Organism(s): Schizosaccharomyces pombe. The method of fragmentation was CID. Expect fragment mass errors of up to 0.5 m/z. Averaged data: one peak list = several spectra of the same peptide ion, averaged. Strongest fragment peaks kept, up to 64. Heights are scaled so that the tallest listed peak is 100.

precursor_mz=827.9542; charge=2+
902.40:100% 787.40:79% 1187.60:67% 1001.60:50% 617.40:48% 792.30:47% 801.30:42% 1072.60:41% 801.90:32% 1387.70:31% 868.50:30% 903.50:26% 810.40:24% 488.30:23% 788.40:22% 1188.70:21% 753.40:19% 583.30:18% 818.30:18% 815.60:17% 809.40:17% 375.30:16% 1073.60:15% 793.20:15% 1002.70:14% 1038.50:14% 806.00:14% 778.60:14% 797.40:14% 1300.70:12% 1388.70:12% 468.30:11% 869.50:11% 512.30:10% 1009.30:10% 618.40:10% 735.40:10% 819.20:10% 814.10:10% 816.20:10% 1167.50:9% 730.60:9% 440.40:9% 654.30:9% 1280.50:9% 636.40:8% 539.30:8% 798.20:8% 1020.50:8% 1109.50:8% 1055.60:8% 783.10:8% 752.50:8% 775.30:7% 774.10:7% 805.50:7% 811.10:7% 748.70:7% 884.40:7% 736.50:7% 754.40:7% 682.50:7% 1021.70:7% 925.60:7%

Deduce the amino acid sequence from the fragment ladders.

Converting the precursor at m/z 827.9542 (2+) to neutral mass gives 1653.894 Da.

y ions: C-terminus first, starting mass water plus a proton (19.018):
y ion 375.30: +356.28 = an unassigned stretch
y ion 488.30: +113.00 = L/I
y ion 617.40: +129.10 = E
y ion 787.40: +170.00 = a gap that could be A + V, or G + L/I
y ion 902.40: +115.00 = D
y ion 1001.60: +99.20 = V
y ion 1072.60: +71.00 = A
y ion 1187.60: +115.00 = D
y ion 1300.70: +113.10 = L/I
y ion 1387.70: +87.00 = S
How far from the last y ion to MH+? 267.20 = an unassigned stretch

Start at 1.007 (a proton) and follow the b series from the N-terminus:
b ion 468.30: +467.29 = an unassigned stretch
b ion 583.30: +115.00 = D
b ion 654.30: +71.00 = A
b ion 753.40: +99.10 = V
b ion 868.50: +115.10 = D
b ion 925.60: +57.10 = G
b ion 1038.50: +112.90 = L/I
b ion 1167.50: +129.00 = E

Putting the steps together: [gap 267.20]SLDAVDGLEL[gap 356.28]. This is not a full sequence. L is written for L/I.

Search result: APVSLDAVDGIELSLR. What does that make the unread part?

Gap 267.20 -> APV (267.158)
Gap 356.28 -> SLR (356.217)
The peptide's calculated mass is 1653.894 Da.

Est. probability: 0.99
Annotation: {"375.30": "y3", "468.30": "b5", "488.30": "y4", "583.30": "b6", "617.40": "y5", "618.40": "y5 M+1", "636.40": "b7-H2O", "654.30": "b7", "735.40": "b8-H2O", "753.40": "b8", "754.40": "b8 M+1", "787.40": "y7", "788.40": "y7 M+1", "792.30": "y15^2", "868.50": "b9", "869.50": "b9 M+1", "884.40": "y8-H2O", "902.40": "y8", "903.50": "y8 M+1", "925.60": "b10", "1001.60": "y9", "1002.70": "y9 M+1", "1020.50": "b11-H2O", "1038.50": "b11", "1055.60": "y10-NH3", "1072.60": "y10", "1073.60": "y10 M+1", "1167.50": "b12", "1187.60": "y11", "1188.70": "y11 M+1", "1300.70": "y12", "1387.70": "y13", "1388.70": "y13 M+1"}